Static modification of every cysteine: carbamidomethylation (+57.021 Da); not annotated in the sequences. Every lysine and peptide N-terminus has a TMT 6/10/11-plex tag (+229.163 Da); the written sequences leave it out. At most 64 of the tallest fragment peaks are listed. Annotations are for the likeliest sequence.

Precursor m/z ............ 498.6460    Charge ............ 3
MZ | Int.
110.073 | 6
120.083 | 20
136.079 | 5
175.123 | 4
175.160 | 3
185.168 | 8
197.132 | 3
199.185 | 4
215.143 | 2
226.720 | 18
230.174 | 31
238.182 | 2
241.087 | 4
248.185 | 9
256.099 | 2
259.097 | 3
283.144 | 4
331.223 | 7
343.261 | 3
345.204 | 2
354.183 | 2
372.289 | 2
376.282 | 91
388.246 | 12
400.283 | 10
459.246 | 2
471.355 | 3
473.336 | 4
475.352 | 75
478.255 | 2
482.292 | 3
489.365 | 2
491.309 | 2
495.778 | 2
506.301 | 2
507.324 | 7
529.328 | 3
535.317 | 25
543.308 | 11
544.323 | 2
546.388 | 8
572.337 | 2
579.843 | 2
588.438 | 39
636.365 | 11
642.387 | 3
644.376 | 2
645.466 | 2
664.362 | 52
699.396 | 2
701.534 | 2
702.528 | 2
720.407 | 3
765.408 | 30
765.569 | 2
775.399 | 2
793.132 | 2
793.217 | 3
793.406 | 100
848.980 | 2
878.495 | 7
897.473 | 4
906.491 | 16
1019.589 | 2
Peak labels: 376.282: y1 +K | 475.352: y2 +V | 238.182: y2 2+ | 588.438: y3 +L | 331.223: b1 +T | 388.246: b2 +G | 535.317: b3 +F | 664.362: b4 +E | 793.406: b5 +E | 906.491: b6 +I | 775.399: b5-H2O | 507.324: a3 | 636.365: a4 | 765.408: a5 | 878.495: a6 | 241.087: int(EE-H2O) | 259.097: int(EE) | 120.083: immonium F | 230.174: intact tag
Best hit: TGFEEILVK
Assignment confidence: 99%
Runners-up: n/a
PTMs: only the fixed ones
Formula: C64[13C]8H118N12[15N]2O19
Error: +17.0 ppm
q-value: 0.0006
Measured neutral mass: 1492.916 Da

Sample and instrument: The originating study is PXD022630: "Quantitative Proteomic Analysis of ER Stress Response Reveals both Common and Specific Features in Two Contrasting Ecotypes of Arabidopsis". The analysed material came from Arabidopsis thaliana. Recorded for this sample: material: whole seedlings. The digest was prepared with trypsin. Fragmentation was carried out by HCD, with Q Exactive as the instrument.